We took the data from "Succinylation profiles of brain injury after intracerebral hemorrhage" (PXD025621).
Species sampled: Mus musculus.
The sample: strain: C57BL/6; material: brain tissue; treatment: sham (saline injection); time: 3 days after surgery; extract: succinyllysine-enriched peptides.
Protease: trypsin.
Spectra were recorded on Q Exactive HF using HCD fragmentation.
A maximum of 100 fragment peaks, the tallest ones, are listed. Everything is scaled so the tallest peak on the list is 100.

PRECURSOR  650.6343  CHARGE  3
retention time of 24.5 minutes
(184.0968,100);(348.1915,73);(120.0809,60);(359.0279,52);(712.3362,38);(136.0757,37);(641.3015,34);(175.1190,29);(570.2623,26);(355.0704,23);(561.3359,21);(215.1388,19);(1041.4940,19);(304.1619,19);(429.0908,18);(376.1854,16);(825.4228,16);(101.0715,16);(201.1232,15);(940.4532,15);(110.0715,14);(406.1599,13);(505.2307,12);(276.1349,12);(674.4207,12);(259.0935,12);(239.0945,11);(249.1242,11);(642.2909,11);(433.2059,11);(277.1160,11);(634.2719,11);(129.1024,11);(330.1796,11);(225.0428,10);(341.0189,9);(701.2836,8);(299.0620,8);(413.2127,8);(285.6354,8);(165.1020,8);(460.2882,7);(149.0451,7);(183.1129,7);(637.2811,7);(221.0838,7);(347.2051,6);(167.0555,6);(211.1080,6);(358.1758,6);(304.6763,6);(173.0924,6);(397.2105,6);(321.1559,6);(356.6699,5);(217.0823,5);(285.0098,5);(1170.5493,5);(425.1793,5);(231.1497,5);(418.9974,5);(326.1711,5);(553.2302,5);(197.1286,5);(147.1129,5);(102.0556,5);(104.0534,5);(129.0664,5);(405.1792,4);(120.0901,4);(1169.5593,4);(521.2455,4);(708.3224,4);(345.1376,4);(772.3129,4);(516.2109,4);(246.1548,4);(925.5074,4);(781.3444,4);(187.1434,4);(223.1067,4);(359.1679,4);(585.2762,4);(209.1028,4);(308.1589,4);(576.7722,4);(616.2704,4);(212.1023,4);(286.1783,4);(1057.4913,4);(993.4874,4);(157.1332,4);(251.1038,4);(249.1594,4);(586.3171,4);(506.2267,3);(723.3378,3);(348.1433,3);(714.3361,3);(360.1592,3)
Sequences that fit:
  K[Succinyl]FEEFQTDLAAHEER [0.99]
Mods: succinylation on K1; Elemental formula: C85H124N22O31; Precursor mass error: +0.4 ppm; Protein: Spectrin alpha chain, non-erythrocytic 1 (Sptan1, P16546); Protein's organism: Mus musculus; Order not fixed by the main ion series: K1-F2
Fragment matches: 175.1190 y(1) | 304.1619 y(2) | 433.2059 y(3) | 570.2623 y(4) | 285.6354 y(4)^2 | 641.3015 y(5) | 321.1559 y(5)^2 | 712.3362 y(6) | 356.6699 y(6)^2 | 825.4228 y(7) | 413.2127 y(7)^2 | 940.4532 y(8) | 1041.4940 y(9) | 521.2455 y(9)^2 | 1169.5593 y(10) | 585.2762 y(10)^2 | 723.3378 y(12)^2 | 376.1854 b(2) | 505.2307 b(3) | 634.2719 b(4) | 781.3444 b(5) | 553.2302 y(4)-NH3 | 576.7722 y(10)-NH3^2 | 714.3361 y(12)-H2O^2 | 358.1758 b(2)-H2O | 616.2704 b(4)-H2O | 201.1232 a(1) | 348.1915 a(2) | 209.1028 int. AH | 217.0823 int. TD | 249.1242 int. FE-CO | 259.0935 int. EE | 276.1349 int. FQ | 277.1160 int. FE | 405.1792 int. EFQ | 406.1599 int. FEE | 506.2267 int. EFQT | 101.0715 Q immonium | 102.0556 E immonium | 110.0715 H immonium | 120.0809 F immonium
Probably co-isolated: QSNNKYMASSYLTLTAR/3 at m/z 649.99, with 246.1548 y(2) | 347.2051 y(3) | 460.2882 y(4) | 561.3359 y(5) | 674.4207 y(6)